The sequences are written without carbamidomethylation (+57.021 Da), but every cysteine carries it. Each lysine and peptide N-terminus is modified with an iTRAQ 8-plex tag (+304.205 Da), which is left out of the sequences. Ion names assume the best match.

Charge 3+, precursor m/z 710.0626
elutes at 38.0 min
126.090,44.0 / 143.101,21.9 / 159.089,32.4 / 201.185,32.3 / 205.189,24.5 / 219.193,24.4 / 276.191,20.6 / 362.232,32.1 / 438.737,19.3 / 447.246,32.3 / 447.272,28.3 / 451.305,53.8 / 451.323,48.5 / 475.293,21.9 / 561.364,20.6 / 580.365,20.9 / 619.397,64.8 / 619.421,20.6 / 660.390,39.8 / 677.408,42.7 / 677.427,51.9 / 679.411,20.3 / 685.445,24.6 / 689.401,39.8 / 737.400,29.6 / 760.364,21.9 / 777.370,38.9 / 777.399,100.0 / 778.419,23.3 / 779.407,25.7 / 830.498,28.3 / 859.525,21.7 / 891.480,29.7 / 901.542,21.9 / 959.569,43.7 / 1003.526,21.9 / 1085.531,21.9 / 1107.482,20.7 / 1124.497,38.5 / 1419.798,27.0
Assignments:
- y_1, 451.323
- y_3, 619.397
- b_4, 737.400
- b_7, 1085.531
Suggested sequence: TSPFTCSLPTLPAK
Match confidence: good, 90%
Mods: only the fixed ones; Molecular formula: C82[13C]14H158N22[15N]2O27S; Calculated mass: 2127.1859 Da; Explained intensity: 13%; Backbone bonds with an ion: 4 of 13; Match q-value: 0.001; Order taken from the database: T1-F4, T5-S7, L8-L11, P12-A13

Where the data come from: Source species: Felis catus. Experimental condition: time: 7 days post-infection. Enzyme used for proteolysis: trypsin. For these measurements the instrument was TripleTOF 5600.